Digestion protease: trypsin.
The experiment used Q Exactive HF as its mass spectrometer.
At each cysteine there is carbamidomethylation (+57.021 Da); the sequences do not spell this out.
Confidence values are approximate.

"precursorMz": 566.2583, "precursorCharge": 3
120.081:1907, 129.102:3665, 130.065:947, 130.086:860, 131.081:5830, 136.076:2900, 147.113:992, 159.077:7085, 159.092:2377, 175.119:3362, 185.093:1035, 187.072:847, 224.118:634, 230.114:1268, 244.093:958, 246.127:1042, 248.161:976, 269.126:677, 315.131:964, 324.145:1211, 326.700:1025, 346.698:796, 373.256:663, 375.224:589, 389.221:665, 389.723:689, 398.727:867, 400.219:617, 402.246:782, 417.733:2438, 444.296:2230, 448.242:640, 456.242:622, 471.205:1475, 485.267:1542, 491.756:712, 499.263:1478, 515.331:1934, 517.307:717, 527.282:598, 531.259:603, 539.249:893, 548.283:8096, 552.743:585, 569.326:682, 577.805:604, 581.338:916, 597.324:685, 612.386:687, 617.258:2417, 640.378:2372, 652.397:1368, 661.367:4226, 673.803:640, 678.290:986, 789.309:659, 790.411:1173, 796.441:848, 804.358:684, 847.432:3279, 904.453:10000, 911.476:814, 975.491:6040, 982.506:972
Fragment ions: {"147.113": "y1", "248.161": "y2", "324.145": "b2", "129.102": "y1-H2O", "130.086": "y1-NH3", "346.698": "y5-NH3 2+", "120.081": "imm. F", "159.092": "imm. W"}
Proposed sequence: WHCIEM(ox)DKFWTK
Est. probability: 90%
Runners-up: -
PTMs: oxidation on M6; Elemental formula: C78H109N19O20S2; Calculated mass: 1695.7538 Da; Error: -0.4 ppm; Matched intensity: 12%; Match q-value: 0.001; Precursor neutral mass: 1695.753 Da; Order taken from the database: W1-H2, C3-W10